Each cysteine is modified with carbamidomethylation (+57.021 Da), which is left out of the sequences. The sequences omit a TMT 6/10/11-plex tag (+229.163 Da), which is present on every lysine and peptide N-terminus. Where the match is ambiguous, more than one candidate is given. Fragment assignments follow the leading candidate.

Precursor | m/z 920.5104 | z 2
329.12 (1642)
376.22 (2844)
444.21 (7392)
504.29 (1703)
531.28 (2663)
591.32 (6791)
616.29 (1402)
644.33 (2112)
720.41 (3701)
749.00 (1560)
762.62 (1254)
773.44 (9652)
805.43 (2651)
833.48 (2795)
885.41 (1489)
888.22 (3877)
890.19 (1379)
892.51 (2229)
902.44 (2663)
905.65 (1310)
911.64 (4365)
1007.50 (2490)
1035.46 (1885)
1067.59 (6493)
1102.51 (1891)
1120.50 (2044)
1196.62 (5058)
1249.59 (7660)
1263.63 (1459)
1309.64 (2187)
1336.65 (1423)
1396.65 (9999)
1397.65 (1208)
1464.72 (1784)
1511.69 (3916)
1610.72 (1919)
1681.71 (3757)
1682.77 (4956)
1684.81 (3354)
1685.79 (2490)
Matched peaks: {"y1": 376.22, "y2": 504.29, "y3": 591.32, "y4": 720.41, "y5": 833.48, "y7": 1067.59, "y8": 1196.62, "y9": 1309.64, "y10": 1396.65, "y11": 1511.69, "b1": 329.12, "b2": 444.21, "b3": 531.28, "b4": 644.33, "b5": 773.44, "b7": 1007.50, "b8": 1120.50, "b9": 1249.59, "b10": 1336.65, "b11": 1464.72, "b8-H2O": 1102.51, "a4": 616.29, "b6-H2O or y6-H2O": 902.44, "p-H2O^2": 911.64, "y10 iso1": 1397.65}
Sequence: VDSLEFSLESQK
Assignment confidence: 99%
Runners-up: none close
Mods: only the fixed ones; Molecular formula: C76[13C]8H136N16[15N]2O27; Theoretical neutral mass: 1839.0031 Da; Precursor error: +1.7 ppm; Explained intensity: 73%; Bonds covered: 10 of 11; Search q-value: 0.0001; Organism: Homo sapiens; Neutral mass: 1839.006 Da; Order not fixed by the main ion series: F6-S7

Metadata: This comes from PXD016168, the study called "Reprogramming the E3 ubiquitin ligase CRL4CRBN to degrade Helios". Taxonomy: Homo sapiens. The sample: run type: fraction series; strain: Jurkat; material: cells; health: T-cell acute lymphoblastic leukemia cell line; time: 4 hours; tmt channels: vehicle (DMSO) x3, ALV1 1 µM, ALV2 1 µM; fraction: 6. The protease used was trypsin. Peptides were fragmented with CID and the spectra were recorded on Orbitrap Fusion Lumos. The fragment scans are low resolution (about ±0.5 m/z).